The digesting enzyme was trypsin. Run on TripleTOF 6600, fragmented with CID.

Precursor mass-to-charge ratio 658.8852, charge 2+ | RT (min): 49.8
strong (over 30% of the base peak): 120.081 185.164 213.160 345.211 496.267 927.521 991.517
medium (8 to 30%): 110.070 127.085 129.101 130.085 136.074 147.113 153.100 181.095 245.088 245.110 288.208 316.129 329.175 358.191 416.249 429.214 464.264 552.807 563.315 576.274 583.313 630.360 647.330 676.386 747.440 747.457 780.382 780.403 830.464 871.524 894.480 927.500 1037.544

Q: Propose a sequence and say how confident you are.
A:
  VLLPM(+15.99)AIFAPTK | 99%

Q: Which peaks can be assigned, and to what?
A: y9++ 496.267 | y9+ 991.517 | a2+ 185.164 | b2+ 213.160 | y9-CH4SO+ 927.521 | Imm-F 120.081 | y3+ 345.211 | y1-H2O+ 129.101 | y5+ 563.315 | internal-LPM(+15.99)A 429.214 | y4+ 416.249 | y9-CH4SO++ 464.264 | y10++ 552.807 | y1+ 147.113 | y8+ 894.480 | y7+ 747.440 | internal-PM(+15.99)A 316.129 | y1-NH3+ 130.085

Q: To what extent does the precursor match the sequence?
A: A theoretical m/z of 658.8860 puts the error at -1.2 ppm.

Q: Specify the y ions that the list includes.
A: y1, y3, y4, y5, y7, y8, y9 and y10.